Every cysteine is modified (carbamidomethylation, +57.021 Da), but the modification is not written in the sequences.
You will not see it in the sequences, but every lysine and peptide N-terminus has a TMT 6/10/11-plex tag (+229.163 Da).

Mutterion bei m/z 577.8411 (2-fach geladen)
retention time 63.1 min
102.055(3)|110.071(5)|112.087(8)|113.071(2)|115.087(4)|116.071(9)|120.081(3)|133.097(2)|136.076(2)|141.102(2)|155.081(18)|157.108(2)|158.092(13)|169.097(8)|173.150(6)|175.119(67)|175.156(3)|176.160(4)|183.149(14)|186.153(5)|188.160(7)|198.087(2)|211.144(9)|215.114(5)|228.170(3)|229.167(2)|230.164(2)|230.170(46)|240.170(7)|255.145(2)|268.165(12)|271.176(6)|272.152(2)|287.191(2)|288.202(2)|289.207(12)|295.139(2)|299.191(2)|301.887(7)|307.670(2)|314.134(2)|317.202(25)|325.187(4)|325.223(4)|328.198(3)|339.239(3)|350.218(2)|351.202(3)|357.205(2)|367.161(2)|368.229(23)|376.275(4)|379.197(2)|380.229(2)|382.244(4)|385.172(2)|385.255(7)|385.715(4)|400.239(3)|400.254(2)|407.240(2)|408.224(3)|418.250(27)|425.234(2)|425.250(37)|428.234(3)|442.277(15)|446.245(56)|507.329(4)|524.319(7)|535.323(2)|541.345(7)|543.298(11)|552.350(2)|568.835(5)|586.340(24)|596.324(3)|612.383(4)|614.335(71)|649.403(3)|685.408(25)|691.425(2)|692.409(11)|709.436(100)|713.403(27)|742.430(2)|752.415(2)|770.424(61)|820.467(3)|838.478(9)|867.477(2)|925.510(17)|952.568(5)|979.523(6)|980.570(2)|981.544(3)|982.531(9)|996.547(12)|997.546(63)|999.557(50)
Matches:
#1 SEPAVGPLR - high, 99%
Modifications: only the fixed ones
Calculated monoisotopic mass: 1153.6658 Da
Precursor mass error: +1.6 ppm
Share of listed intensity explained: 72%
Bonds covered: 8 of 8
Taxon: Mus musculus
Annotated peaks: 102.055 [immonium E], 112.087 [immonium R-NH3], 141.102 [internal PA-CO], 155.081 [internal GP], 157.108 [y1-H2O], 158.092 [y1-NH3], 169.097 [internal PA], 175.119 [y1], 183.149 [internal PL-CO], 211.144 [internal PL], 230.170 [tag ion], 268.165 [internal PAV], 271.176 [y5^2], 288.202 [y2], 289.207 [a1], 317.202 [b1], 325.187 [internal PAVG], 368.229 [y3-NH3], 385.255 [y3], 418.250 [a2], 425.250 [y4-NH3], 428.234 [b2-H2O], 442.277 [y4], 446.245 [b2], 524.319 [y5-NH3], 535.323 [internal PAVGPL], 541.345 [y5], 543.298 [b3], 568.835 [prec-H2O^2], 586.340 [a4], 596.324 [b4-H2O], 612.383 [y6], 614.335 [b4], 685.408 [a5], 692.409 [y7-NH3], 709.436 [y7], 713.403 [b5], 742.430 [a6], 752.415 [b6-H2O], 770.424 [b6], 820.467 [y8-H2O], 838.478 [y8], 867.477 [b7], 952.568 [a8], 980.570 [b8]

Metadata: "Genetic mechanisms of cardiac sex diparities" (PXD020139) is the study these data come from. Source species: Mus musculus. Sample conditions: material: heart; mixed conditions: sexes and strains or genotypes in one TMT set; fraction: 3. Digest: trypsin. The peptide ions were fragmented by HCD; the mass spectrometer was Q Exactive HF.